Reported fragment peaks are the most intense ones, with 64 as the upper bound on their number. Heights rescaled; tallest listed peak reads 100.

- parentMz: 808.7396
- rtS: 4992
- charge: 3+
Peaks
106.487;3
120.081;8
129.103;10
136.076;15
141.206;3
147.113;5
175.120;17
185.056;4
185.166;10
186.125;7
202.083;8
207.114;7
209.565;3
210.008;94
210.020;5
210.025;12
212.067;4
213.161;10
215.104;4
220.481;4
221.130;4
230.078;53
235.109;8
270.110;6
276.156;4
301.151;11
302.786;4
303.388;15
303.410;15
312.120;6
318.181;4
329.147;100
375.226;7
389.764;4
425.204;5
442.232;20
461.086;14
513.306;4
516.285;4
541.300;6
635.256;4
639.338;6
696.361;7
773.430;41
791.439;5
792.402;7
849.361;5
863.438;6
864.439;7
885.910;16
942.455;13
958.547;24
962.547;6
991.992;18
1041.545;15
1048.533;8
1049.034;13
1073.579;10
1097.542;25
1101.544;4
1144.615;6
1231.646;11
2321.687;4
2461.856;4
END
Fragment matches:
- 329.147: b3
- 230.078: b2
- 773.430: y7
- 958.547: y9
- 442.232: b4
- 991.992: y18++
- 175.120: y1
- 885.910: y16++
- 136.076: imm. Y
- 942.455: y17++
- 1049.034: y19++ iso1
- 1231.646: y12
- 301.151: a3
- 185.166: internal VI-CO
- 213.161: internal VI
- 1073.579: y10
- 1048.533: y19++
- 202.083: a2
- 186.125: internal GK
- 541.300: b5
- 1144.615: y11
- 312.120: b3-NH3
- 425.204: b4-NH3
- 215.104: internal DV
- 513.306: a5
- 212.067: b2-H2O
Candidates, best first:
#1 NDVIVLC[+57.0215]DTYSADGKPTASNKR (prob. 99%)
Monoisotopic mass: 2423.1751 Da
Error: +9.0 ppm
Matched intensity: 56%
Bonds covered: 11 of 21
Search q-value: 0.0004
Source protein: Glutamine synthetase 1, mitochondrial (Gs1, P20477)
Organism: Drosophila melanogaster
Stretches of unproven order: N1-D2, C7-Y10, G14-K15, P16-K21

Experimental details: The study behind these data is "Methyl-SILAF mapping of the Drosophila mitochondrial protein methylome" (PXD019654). The sample comes from Drosophila melanogaster. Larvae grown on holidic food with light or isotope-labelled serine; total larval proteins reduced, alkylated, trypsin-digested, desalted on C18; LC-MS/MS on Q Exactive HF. Proteins were proteolysed with trypsin. Ions fragmented via HCD.